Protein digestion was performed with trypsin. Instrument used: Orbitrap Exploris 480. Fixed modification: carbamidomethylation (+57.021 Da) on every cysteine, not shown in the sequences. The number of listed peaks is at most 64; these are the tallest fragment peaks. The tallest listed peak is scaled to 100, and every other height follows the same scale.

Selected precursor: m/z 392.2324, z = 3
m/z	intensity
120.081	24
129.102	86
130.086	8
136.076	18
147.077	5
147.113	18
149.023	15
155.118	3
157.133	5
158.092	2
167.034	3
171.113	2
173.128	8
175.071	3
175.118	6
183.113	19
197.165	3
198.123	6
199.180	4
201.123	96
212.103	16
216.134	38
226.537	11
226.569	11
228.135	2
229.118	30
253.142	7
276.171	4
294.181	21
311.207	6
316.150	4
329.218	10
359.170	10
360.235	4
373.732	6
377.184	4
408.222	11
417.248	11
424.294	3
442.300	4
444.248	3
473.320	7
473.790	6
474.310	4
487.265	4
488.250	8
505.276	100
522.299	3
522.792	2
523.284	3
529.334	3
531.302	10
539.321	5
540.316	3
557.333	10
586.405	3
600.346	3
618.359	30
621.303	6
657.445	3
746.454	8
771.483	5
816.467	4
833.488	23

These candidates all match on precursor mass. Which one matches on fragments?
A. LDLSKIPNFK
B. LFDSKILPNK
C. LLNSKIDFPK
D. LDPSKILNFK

A, sequence LDLSKIPNFK. Count of matched b and y ions: 14 for A, 2 for B, 2 for C and 6 for D.

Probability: 99%
Ion assignments: 120.081 is imm. F; 129.102 is y1-18; 130.086 is y1-17; 147.113 is y1; 198.123 is internal SK-18; 201.123 is a2; 212.103 is internal PN; 216.134 is internal SK; 229.118 is b2; 253.142 is y4^2; 276.171 is y2-18; 294.181 is y2; 311.207 is internal LSK-18; 316.150 is internal DLS; 329.218 is internal LSK; 359.170 is internal PNF; 373.732 is y6^2; 408.222 is y3; 417.248 is y7^2; 442.300 is internal LSKI; 444.248 is internal DLSK; 473.790 is y8^2; 487.265 is y4-18; 488.250 is y4-17; 505.276 is y4; 522.299 is y9-18^2; 522.792 is y9-17^2; 529.334 is a5; 531.302 is y9^2; 539.321 is b5-18; 557.333 is b5; 618.359 is y5; 746.454 is y6; 816.467 is y7-17; 833.488 is y7
Probably co-isolated: SSLLNAIIGKR (3+), giving 175.071 is b2; 175.118 is y1; 360.235 is y3; 473.320 is y4; 586.405 is y5; 657.445 is y6; 771.483 is y7